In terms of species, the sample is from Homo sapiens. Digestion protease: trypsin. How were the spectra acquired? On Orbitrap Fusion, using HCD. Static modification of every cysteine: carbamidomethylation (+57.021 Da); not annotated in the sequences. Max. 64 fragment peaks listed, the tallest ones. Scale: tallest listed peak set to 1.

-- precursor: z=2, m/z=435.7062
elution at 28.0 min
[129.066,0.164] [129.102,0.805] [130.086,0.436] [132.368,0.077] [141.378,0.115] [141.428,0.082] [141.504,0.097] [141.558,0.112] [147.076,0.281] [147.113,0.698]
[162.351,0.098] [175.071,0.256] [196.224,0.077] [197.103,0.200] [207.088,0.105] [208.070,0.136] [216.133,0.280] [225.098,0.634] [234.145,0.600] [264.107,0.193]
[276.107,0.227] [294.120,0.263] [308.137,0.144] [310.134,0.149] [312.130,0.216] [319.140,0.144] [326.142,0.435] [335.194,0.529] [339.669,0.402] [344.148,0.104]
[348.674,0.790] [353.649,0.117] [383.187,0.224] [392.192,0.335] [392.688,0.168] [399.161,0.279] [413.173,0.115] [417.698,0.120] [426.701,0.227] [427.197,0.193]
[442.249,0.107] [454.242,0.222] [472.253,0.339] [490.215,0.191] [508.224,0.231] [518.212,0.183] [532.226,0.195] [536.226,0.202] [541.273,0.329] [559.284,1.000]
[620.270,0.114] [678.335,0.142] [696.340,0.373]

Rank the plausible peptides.
SSHSHTSK
Probability: 99%

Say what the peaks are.
147.11 = y1; 234.15 = y2; 335.19 = y3; 472.25 = y4; 559.28 = y5; 696.34 = y6; 348.67 = y6^2; 392.19 = y7^2; 175.07 = b2; 312.13 = b3; 399.16 = b4; 536.23 = b5; 319.14 = b6^2; 129.10 = y1-H2O; 130.09 = y1-NH3; 216.13 = y2-H2O; 454.24 = y4-H2O; 541.27 = y5-H2O; 678.34 = y6-H2O; 339.67 = y6-H2O^2; 383.19 = y7-H2O^2; 294.12 = b3-H2O; 518.21 = b5-H2O; 310.13 = b6-H2O^2; 353.65 = b7-H2O^2; 147.08 = a2; 508.22 = a5; 426.70 = precursor-H2O^2; 427.20 = precursor-NH3^2; 197.10 = SH-CO internal; 207.09 = SH-H2O internal; 225.10 = SH internal